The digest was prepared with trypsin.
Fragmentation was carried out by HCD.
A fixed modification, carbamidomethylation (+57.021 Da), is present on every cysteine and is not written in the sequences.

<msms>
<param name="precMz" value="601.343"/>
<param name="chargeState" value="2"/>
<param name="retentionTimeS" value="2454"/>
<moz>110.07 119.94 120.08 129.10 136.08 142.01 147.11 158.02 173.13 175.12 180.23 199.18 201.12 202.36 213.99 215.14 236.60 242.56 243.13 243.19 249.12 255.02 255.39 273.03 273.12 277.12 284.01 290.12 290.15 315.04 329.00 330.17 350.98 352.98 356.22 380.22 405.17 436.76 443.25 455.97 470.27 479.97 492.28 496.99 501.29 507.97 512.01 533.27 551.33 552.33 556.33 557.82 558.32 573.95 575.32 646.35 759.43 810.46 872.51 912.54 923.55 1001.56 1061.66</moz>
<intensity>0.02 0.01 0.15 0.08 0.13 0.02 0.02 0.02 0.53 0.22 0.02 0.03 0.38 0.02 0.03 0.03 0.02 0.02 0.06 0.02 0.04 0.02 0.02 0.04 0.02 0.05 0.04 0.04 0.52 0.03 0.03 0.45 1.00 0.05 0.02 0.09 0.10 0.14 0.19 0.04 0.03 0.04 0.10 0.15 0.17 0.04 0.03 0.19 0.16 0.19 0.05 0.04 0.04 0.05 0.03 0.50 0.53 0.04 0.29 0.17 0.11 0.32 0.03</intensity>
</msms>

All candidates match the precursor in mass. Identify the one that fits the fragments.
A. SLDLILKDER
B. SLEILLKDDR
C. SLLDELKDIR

Pick B, SLEILLKDDR. b and y ion matches: 5 for A, 17 for B and 5 for C.

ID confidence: very high, 99%
Peak labels: a_2 173.13, y_1 175.12, b_2 201.12, internal-LE-CO 215.14, internal-LE 243.13, y_2-NH3 273.12, y_2 290.15, b_3 330.17, internal-LEI 356.22, y_6++ 380.22, y_3 405.17, y_7++ 436.76, b_4 443.25, y_8-H2O++ 492.28, y_8++ 501.29, y_4 533.27, b_5 556.33, y_9++ 557.82, y_9++ isotope 558.32, y_5 646.35, y_6 759.43, y_7 872.51, b_8 912.54, y_8 1001.56